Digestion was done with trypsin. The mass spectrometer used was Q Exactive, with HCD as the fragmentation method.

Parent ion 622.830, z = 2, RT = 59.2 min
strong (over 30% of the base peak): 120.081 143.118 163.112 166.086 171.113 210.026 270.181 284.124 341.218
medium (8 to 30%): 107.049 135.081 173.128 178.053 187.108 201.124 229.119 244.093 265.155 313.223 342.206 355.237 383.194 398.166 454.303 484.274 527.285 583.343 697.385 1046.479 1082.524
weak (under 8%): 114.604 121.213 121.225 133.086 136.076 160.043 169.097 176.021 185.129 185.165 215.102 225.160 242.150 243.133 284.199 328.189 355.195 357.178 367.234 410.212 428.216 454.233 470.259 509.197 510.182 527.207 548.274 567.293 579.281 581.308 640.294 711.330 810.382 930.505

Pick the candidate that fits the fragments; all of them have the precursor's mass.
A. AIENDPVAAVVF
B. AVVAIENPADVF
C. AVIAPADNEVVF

The answer is B. The b and y ion matches total 5 for A, 9 for B and 5 for C.

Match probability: 99%
Explained peaks: F immonium 120.08; a2 143.12; y1 166.09; b2 171.11; y2 265.16; b3 270.18; internal PAD 284.12; internal VAI 284.20; a4 313.22; b4 341.22; internal IEN 357.18; internal PADV 383.19; internal NPAD 398.17; internal AIEN 428.22; internal IENP 454.23; b5 454.30; y5 548.27; b6 583.34; b7 697.39